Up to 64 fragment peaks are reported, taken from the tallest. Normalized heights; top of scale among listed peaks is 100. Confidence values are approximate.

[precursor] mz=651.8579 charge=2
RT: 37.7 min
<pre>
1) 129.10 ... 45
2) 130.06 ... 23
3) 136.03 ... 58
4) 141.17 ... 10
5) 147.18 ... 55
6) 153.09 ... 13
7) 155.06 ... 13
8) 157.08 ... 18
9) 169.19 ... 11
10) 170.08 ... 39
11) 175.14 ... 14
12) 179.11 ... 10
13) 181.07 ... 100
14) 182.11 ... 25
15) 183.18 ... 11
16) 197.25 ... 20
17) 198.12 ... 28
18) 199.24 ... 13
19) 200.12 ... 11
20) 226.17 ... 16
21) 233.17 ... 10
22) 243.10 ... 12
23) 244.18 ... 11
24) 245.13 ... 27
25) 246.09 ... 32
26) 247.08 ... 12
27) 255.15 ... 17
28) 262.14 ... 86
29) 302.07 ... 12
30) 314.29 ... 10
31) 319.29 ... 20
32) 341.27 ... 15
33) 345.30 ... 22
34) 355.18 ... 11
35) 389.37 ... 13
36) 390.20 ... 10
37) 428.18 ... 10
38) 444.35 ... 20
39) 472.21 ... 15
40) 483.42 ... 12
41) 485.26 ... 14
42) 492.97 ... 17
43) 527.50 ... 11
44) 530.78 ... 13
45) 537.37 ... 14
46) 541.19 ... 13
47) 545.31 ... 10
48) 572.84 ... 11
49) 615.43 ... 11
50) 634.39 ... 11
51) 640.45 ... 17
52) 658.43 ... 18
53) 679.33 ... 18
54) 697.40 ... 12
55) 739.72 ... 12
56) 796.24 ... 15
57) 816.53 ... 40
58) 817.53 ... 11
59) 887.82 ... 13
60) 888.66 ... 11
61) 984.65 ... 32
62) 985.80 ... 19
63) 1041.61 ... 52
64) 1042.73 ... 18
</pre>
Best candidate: NM[Oxidation]GPAGTTLVVVK
Chance of being right: 99%
Mods: oxidation on M2
Elemental formula: C56H99N15O18S
Calculated mass: 1301.7013 Da
Intensity explained: 41%
Bonds covered: 8 of 12
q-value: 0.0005
Order taken from the database: N1-M2, P4-A5, G6-T7, T8-L9
Peak identities:
<pre>
1) 129.10 ... 45 (y1-H2O+)
2) 130.06 ... 23 (?)
3) 136.03 ... 58 (?)
4) 141.17 ... 10 (?)
5) 147.18 ... 55 (y1+)
6) 153.09 ... 13 (?)
7) 155.06 ... 13 (?)
8) 157.08 ... 18 (?)
9) 169.19 ... 11 (?)
10) 170.08 ... 39 (?)
11) 175.14 ... 14 (?)
12) 179.11 ... 10 (?)
13) 181.07 ... 100 (?)
14) 182.11 ... 25 (?)
15) 183.18 ... 11 (?)
16) 197.25 ... 20 (?)
17) 198.12 ... 28 (?)
18) 199.24 ... 13 (?)
19) 200.12 ... 11 (?)
20) 226.17 ... 16 (?)
21) 233.17 ... 10 (?)
22) 243.10 ... 12 (?)
23) 244.18 ... 11 (?)
24) 245.13 ... 27 (b2-NH3+)
25) 246.09 ... 32 (y2+)
26) 247.08 ... 12 (?)
27) 255.15 ... 17 (?)
28) 262.14 ... 86 (b2+)
29) 302.07 ... 12 (b3-NH3+)
30) 314.29 ... 10 (?)
31) 319.29 ... 20 (b3+)
32) 341.27 ... 15 (?)
33) 345.30 ... 22 (y3+)
34) 355.18 ... 11 (?)
35) 389.37 ... 13 (?)
36) 390.20 ... 10 (?)
37) 428.18 ... 10 (?)
38) 444.35 ... 20 (y4+)
39) 472.21 ... 15 (?)
40) 483.42 ... 12 (?)
41) 485.26 ... 14 (?)
42) 492.97 ... 17 (y10++)
43) 527.50 ... 11 (?)
44) 530.78 ... 13 (?)
45) 537.37 ... 14 (?)
46) 541.19 ... 13 (?)
47) 545.31 ... 10 (?)
48) 572.84 ... 11 (?)
49) 615.43 ... 11 (?)
50) 634.39 ... 11 (?)
51) 640.45 ... 17 (y6-H2O+)
52) 658.43 ... 18 (y6+)
53) 679.33 ... 18 (?)
54) 697.40 ... 12 (?)
55) 739.72 ... 12 (?)
56) 796.24 ... 15 (?)
57) 816.53 ... 40 (y8+)
58) 817.53 ... 11 (y8+ 13C)
59) 887.82 ... 13 (?)
60) 888.66 ... 11 (?)
61) 984.65 ... 32 (y10+)
62) 985.80 ... 19 (y10+ 13C)
63) 1041.61 ... 52 (y11+)
64) 1042.73 ... 18 (y11+ 13C)
</pre>

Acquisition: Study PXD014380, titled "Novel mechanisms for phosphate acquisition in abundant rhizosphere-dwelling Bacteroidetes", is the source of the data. organism=Flavobacterium sp. 316. Experimental condition: strain: DSM2064 (UW101); treatment: phosphate replete; dose: 1.4 mM KH2PO4; medium: Minimal A medium with glucose. Enzymatic digestion was performed using trypsin. Instrument | Orbitrap Fusion ETD. Fragment masses are of low resolution, good to about 0.5 m/z.